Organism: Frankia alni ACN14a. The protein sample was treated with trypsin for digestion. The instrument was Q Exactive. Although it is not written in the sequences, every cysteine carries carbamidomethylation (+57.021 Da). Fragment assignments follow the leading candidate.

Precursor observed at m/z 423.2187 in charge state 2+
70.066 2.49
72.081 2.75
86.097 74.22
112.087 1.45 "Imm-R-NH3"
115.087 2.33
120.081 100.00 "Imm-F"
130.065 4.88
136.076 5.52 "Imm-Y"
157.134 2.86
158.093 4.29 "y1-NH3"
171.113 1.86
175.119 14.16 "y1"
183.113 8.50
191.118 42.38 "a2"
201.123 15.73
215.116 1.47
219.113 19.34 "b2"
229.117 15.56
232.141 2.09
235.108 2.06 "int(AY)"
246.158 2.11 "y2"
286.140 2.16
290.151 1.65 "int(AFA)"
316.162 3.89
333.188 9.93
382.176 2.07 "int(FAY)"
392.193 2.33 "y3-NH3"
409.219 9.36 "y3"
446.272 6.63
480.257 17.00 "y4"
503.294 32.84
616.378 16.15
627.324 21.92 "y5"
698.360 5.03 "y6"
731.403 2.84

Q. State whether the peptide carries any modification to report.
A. No, none to report.

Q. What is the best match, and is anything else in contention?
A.
  FAFAYAR, 99%
Likely also present: LDLGITGR [z=2] - 229.117 b2, 232.141 y2, 333.188 y3, 446.272 y4, 503.294 y5, 616.378 y6, 731.403 y7